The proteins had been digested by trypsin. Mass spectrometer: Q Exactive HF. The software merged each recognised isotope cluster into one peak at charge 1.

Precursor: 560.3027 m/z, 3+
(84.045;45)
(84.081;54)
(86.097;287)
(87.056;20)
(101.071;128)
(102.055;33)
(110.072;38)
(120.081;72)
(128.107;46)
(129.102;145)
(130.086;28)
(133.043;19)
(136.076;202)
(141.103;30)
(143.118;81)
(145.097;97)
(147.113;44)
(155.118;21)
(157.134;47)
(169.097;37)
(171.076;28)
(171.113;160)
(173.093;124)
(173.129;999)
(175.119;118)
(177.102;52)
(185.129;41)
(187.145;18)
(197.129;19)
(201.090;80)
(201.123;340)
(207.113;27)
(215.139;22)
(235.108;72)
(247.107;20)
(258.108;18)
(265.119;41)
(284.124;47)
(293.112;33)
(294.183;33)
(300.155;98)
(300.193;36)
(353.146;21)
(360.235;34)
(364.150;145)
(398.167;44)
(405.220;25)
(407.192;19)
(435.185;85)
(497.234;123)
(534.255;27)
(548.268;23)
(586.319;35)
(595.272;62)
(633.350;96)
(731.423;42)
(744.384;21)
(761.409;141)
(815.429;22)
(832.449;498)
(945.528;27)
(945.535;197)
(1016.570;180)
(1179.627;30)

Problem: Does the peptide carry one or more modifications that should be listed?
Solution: Yes, record carbamidomethylation on C11 and carbamidomethylation on K13.

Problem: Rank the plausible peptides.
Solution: TVVAEYAIAQC[Carbamidomethyl]LK[Carbamidomethyl]R
Posterior probability: 90%

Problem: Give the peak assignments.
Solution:
- 173.13: a2
- 832.45: y6
- 201.12: b2
- 86.10: immonium L/I
- 136.08: immonium Y
- 1016.57: y8
- 171.11: internal VA
- 364.15: internal AEY
- 761.41: y5
- 101.07: immonium Q
- 175.12: y1
- 300.16: internal VAE
- 633.35: y4
- 435.19: internal AEYA
- 143.12: internal VA-CO
- 235.11: internal YA
- 157.13: internal AI-CO
- 84.05: immonium E-H2O
- 185.13: internal AI
- 265.12: internal EY-CO
- 300.19: b3
- 360.24: y2
- 293.11: internal EY
- 102.06: immonium E
- 1179.63: y9
- 207.11: internal YA-CO
- 945.53: y7
- 815.43: y6-NH3
- 744.38: y5-NH3
- 133.04: immonium C(cam)

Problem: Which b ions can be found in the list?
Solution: b2 and b3.